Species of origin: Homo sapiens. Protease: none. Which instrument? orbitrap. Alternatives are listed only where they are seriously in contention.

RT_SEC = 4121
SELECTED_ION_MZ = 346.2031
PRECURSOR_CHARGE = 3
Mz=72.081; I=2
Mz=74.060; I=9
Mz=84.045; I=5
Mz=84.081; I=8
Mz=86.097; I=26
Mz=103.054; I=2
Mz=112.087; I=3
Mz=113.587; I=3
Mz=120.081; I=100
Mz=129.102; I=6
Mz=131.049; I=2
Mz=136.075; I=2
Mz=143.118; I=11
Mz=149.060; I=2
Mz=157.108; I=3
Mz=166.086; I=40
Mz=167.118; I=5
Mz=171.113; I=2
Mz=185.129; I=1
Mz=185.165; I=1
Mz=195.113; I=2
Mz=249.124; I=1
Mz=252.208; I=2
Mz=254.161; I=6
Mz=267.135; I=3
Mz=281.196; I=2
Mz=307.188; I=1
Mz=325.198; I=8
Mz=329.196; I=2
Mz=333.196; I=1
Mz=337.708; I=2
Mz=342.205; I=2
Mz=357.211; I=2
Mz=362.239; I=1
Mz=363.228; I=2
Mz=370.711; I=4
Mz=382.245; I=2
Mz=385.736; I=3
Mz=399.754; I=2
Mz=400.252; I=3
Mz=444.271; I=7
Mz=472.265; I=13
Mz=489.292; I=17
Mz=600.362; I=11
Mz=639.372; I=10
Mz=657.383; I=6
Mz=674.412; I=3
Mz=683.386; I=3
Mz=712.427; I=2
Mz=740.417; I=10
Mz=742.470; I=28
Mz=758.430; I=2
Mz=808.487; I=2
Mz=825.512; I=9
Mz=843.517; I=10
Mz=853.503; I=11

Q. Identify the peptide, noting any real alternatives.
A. RPAFKGLTF
Match confidence: confident, 99%
Also possible: none

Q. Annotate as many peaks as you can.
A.
| m/z | ion |
|---|---|
| 74.060 | immonium T |
| 84.081 | immonium K-NH3 |
| 86.097 | immonium L/I |
| 112.087 | immonium R-NH3 |
| 120.081 | immonium F |
| 143.118 | GL-CO internal |
| 166.086 | y1 |
| 171.113 | GL internal |
| 249.124 | y2-H2O |
| 254.161 | b2 |
| 267.135 | y2 |
| 307.188 | b3-H2O |
| 325.198 | b3 |
| 329.196 | b6^2 |
| 385.736 | b7^2 |
| 444.271 | a4 |
| 472.265 | b4 |
| 600.362 | b5 |
| 639.372 | b6-H2O |
| 657.383 | b6 |
| 853.503 | b8-H2O |

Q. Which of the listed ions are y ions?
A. y1 and y2.

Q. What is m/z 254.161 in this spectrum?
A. mz=254.161; ion=b2; description=the first 2 residues (RP), charge 1+

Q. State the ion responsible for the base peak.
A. At m/z 120.081: immonium F, corresponding to the immonium ion of phenylalanine.